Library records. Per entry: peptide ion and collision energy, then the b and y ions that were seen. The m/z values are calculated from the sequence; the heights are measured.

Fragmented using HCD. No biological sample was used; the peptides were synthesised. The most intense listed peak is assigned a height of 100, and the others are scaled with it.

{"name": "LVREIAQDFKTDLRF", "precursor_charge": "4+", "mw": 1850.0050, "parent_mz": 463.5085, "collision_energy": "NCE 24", "ms2": [[213.160, 5, "b2"], [249.655, 4, "b4²⁺"], [306.197, 7, "b5²⁺"], [326.177, 1, "y5²⁺"], [341.716, 6, "b6²⁺"], [390.224, 5, "y6²⁺"], [390.536, 5, "y9³⁺"], [405.745, 4, "b7²⁺"], [414.216, 3, "y10³⁺"], [435.271, 19, "y3"], [463.259, 11, "b8²⁺"], [463.758, 100, "y7²⁺"], [498.303, 11, "b4"], [521.272, 33, "y8²⁺"], [546.958, 49, "y13³⁺"], [550.298, 4, "y4"], [579.981, 74, "y14³⁺"], [585.301, 44, "y9²⁺"], [611.388, 23, "b5"], [620.820, 35, "y10²⁺"], [651.346, 14, "y5"], [677.362, 1, "y11²⁺"], [682.425, 14, "b6"], [779.441, 2, "y6"], [926.509, 2, "y7"]]}

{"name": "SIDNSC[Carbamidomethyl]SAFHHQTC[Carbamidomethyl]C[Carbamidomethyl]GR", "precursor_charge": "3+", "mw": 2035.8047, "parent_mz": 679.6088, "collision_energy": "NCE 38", "ms2": [[175.119, 13, "y1"], [201.123, 32, "b2"], [232.140, 4, "y2"], [316.150, 10, "b3"], [392.171, 4, "y3"], [459.687, 24, "y7²⁺"], [528.217, 24, "y8²⁺"], [552.202, 14, "y4"], [601.751, 3, "y9²⁺"], [637.269, 12, "y10²⁺"], [653.249, 37, "y5"], [680.785, 12, "y11²⁺"], [760.801, 13, "y12²⁺"], [764.288, 13, "b7"], [781.308, 69, "y6"], [804.317, 21, "y13²⁺"], [861.338, 15, "y14²⁺"], [918.367, 100, "y7"], [918.852, 20, "y15²⁺"], [1055.426, 46, "y8"], [1202.494, 17, "y9"], [1273.531, 4, "y10"], [1360.563, 4, "y11"]]}

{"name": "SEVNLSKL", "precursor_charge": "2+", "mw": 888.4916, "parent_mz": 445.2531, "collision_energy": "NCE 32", "ms2": [[132.102, 6, "y1"], [217.082, 100, "b2"], [260.197, 33, "y2"], [316.150, 6, "b3"], [347.229, 38, "y3"], [430.193, 5, "b4"], [460.313, 18, "y4"], [543.277, 3, "b5"], [574.356, 38, "y5"], [673.424, 38, "y6"]]}

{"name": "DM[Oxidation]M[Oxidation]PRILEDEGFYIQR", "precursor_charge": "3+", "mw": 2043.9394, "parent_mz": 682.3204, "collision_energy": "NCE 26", "ms2": [[175.119, 17, "y1"], [263.070, 38, "b2"], [290.166, 4, "y4²⁺"], [303.178, 24, "y2"], [332.133, 4, "b5²⁺"], [363.700, 6, "y5²⁺"], [388.675, 16, "b6²⁺"], [410.105, 22, "b3"], [416.262, 53, "y3"], [445.217, 12, "b7²⁺"], [509.738, 16, "b8²⁺"], [567.252, 36, "b9²⁺"], [579.325, 100, "y4"], [631.773, 21, "b10²⁺"], [660.284, 23, "b11²⁺"], [726.393, 39, "y5"], [733.818, 13, "b12²⁺"], [769.902, 4, "y12²⁺"], [776.343, 17, "b6"], [783.415, 100, "y6"], [818.428, 78, "y13²⁺"], [889.427, 29, "b7"], [891.946, 56, "y14²⁺"], [912.457, 24, "y7"], [1018.470, 26, "b8"], [1027.484, 33, "y8"], [1133.497, 14, "b9"], [1156.527, 18, "y9"], [1319.561, 20, "b11"]]}

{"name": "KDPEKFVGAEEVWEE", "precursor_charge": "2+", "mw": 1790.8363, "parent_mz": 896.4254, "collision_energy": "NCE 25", "ms2": [[148.060, 4, "y1"], [244.129, 41, "b2"], [277.103, 23, "y2"], [463.182, 63, "y3"], [470.225, 11, "b4"], [562.251, 10, "y4"], [598.320, 21, "b5"], [615.804, 23, "b11²⁺"], [665.338, 52, "b12²⁺"], [691.293, 6, "y5"], [745.388, 12, "b6"], [758.378, 67, "b13²⁺"], [774.864, 33, "y13²⁺"], [820.336, 4, "y6"], [822.899, 100, "b14²⁺"], [832.378, 2, "y14²⁺"], [844.456, 39, "b7"], [901.478, 6, "b8"], [948.395, 14, "y8"], [972.515, 14, "b9"], [1047.463, 8, "y9"], [1101.557, 13, "b10"], [1194.531, 3, "y10"], [1230.600, 18, "b11"], [1322.626, 4, "y11"], [1329.668, 79, "b12"], [1515.748, 13, "b13"], [1548.722, 20, "y13"], [1663.749, 3, "y14"]]}

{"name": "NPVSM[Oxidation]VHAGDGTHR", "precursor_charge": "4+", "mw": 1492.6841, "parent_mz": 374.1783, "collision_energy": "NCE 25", "ms2": [[156.593, 20, "y2²⁺"], [175.119, 27, "y1"], [207.116, 14, "y3²⁺"], [212.103, 8, "b2"], [235.627, 75, "y4²⁺"], [284.135, 36, "y8³⁺"], [293.141, 5, "y5²⁺"], [311.171, 3, "b3"], [312.178, 61, "y2"], [317.158, 53, "y9³⁺"], [321.651, 23, "y6²⁺"], [357.170, 53, "y7²⁺"], [366.170, 80, "y10³⁺"], [395.181, 81, "y11³⁺"], [413.226, 8, "y3"], [425.699, 61, "y8²⁺"], [426.705, 9, "b8²⁺"], [428.203, 9, "y12³⁺"], [460.554, 16, "y13³⁺"], [470.247, 31, "y4"], [475.234, 41, "y9²⁺"], [548.751, 30, "y10²⁺"], [585.274, 9, "y5"], [592.267, 100, "y11²⁺"], [641.802, 11, "y12²⁺"], [642.295, 47, "y6"], [713.333, 38, "y7"], [850.391, 14, "y8"], [949.460, 5, "y9"]]}

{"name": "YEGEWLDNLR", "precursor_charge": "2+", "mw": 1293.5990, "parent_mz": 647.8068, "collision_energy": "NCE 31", "ms2": [[175.119, 8, "y1"], [288.203, 4, "y2"], [293.113, 35, "b2"], [350.135, 14, "b3"], [402.246, 18, "y3"], [408.722, 2, "y6²⁺"], [479.177, 5, "b4"], [517.273, 26, "y4"], [630.357, 35, "y5"], [665.257, 2, "b5"], [816.436, 54, "y6"], [945.479, 9, "y7"], [1002.500, 100, "y8"], [1131.543, 16, "y9"]]}

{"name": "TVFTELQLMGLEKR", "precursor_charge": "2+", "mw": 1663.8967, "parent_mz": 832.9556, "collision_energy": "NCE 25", "ms2": [[175.119, 13, "y1"], [201.123, 23, "b2"], [303.214, 23, "y2"], [348.192, 10, "b3"], [432.257, 10, "y3"], [449.239, 6, "b4"], [545.341, 3, "y4"], [578.282, 13, "b5"], [602.362, 32, "y5"], [608.840, 3, "y10²⁺"], [659.363, 19, "y11²⁺"], [691.366, 10, "b6"], [732.898, 100, "y12²⁺"], [733.403, 94, "y6"], [782.432, 6, "y13²⁺"], [819.425, 10, "b7"], [846.487, 39, "y7"], [932.509, 10, "b8"], [974.545, 39, "y8"], [1087.629, 32, "y9"], [1216.672, 16, "y10"], [1317.719, 19, "y11"], [1362.697, 3, "b12"], [1464.788, 19, "y12"]]}

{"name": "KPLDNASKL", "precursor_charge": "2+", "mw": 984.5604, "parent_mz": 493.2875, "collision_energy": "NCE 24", "ms2": [[132.102, 12, "y1"], [226.155, 9, "b2"], [260.197, 16, "y2"], [339.239, 5, "b3"], [347.229, 6, "y3"], [418.266, 2, "y4"], [427.740, 47, "b8²⁺"], [429.240, 39, "y8²⁺"], [454.266, 17, "b4"], [532.309, 18, "y5"], [568.309, 3, "b5"], [639.346, 23, "b6"], [647.336, 8, "y6"], [726.378, 100, "b7"], [760.420, 18, "y7"], [854.473, 19, "b8"], [857.473, 87, "y8"]]}

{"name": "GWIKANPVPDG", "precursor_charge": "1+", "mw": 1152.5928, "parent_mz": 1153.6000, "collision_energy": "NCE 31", "ms2": [[244.108, 82, "b2"], [288.119, 58, "y3"], [357.192, 33, "b3"], [484.240, 10, "y5"], [485.287, 9, "b4"], [556.324, 71, "b5"], [598.283, 10, "y6"], [670.367, 100, "b6"], [767.420, 18, "b7"], [797.415, 21, "y8"], [866.488, 90, "b8"], [910.499, 7, "y9"], [963.541, 4, "b9"], [1078.568, 5, "b10"]]}